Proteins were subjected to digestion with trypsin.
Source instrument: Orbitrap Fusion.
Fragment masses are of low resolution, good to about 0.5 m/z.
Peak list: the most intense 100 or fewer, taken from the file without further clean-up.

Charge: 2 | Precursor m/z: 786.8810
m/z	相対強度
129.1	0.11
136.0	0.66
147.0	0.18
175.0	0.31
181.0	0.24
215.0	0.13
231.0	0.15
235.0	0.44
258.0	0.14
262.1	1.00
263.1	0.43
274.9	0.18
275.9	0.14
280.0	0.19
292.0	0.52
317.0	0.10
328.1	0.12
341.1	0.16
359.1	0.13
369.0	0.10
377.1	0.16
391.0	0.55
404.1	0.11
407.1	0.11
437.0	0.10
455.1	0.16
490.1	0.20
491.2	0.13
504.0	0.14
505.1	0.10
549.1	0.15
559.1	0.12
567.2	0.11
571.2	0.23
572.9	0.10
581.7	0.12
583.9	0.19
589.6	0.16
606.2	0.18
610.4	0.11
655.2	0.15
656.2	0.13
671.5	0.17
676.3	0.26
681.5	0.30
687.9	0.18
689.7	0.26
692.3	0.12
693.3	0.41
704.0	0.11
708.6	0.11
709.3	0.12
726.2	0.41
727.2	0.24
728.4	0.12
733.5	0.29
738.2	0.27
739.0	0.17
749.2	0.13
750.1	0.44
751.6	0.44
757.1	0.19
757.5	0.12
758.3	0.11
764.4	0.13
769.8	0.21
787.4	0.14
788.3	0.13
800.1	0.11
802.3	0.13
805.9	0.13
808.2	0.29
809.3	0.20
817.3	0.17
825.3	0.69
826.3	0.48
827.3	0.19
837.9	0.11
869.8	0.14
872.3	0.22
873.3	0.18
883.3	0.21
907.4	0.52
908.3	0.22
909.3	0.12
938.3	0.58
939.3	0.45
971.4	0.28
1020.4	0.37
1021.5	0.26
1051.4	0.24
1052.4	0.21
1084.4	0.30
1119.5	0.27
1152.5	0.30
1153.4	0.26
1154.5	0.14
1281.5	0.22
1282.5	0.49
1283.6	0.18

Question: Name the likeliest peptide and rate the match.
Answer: YQETLIVAYDDSR
Reliability: 99%

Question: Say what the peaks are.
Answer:
mz,ion
175.0,y1
262.1,y2
274.9,b2-NH3
292.0,b2
359.1,y3-H2O
377.1,y3
404.1,b3-NH3
655.2,y5
726.2,y6
727.2,y6 M+1
808.2,y7-NH3
825.3,y7
938.3,y8
1051.4,y9
1152.5,y10
1153.4,y10 M+1
1281.5,y11

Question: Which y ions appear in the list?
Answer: y1, y2, y3, y5, y6, y7, y8, y9, y10 and y11.